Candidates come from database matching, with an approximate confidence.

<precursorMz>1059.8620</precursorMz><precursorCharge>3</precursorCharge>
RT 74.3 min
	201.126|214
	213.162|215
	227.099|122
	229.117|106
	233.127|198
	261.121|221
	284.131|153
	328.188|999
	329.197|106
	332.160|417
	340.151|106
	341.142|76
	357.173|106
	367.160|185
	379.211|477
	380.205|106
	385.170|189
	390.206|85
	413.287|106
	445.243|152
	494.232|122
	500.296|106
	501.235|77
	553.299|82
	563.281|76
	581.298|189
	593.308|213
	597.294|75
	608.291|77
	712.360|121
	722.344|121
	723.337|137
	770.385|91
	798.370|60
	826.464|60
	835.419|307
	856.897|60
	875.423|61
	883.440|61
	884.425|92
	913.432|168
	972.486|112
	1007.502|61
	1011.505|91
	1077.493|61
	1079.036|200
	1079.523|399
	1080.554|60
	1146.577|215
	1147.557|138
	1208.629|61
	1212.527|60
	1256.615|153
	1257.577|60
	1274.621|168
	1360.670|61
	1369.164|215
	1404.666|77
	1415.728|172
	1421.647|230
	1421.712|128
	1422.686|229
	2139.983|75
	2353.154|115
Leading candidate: VLDIPEGTPVPYALYQFQSSHLEVDGFR
Chance of being right: 99%
Formula: C147H217N35O44
Precursor error: -5.6 ppm
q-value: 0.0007
Neutral mass: 3176.564 Da
Order not shown by the fragments: V1-L2, P5-T8, P9-V10, P11-A13, Y15-F17, Q18-S20, G26-R28
Peak annotations: y3 379.21; y4 494.23; y5 593.31; y6 722.34; y7 835.42; y8 972.49; y11 1274.62; y14(2+) 856.90; y15(2+) 913.43; y18(2+) 1079.04; y20 2353.15; y24(2+) 1369.16; b2 213.16; b3 328.19; y11-H2O 1256.62; y11-NH3 1257.58; y12-NH3 1404.67; y18-NH3 2139.98; y24-NH3(2+) 1360.67; int. PYA 332.16; int. PEGT 385.17; int. PYAL 445.24

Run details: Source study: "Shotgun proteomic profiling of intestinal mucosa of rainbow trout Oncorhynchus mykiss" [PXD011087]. organism=Oncorhynchus mykiss. Sample details: material: posterior intestinal mucosa; treatment: Yersinia ruckeri biotype 2 (A7959-11) bath exposure; time: 3 days post exposure; extract: FASP tryptic digest. Proteins were proteolysed with trypsin. Recorded on TripleTOF 5600.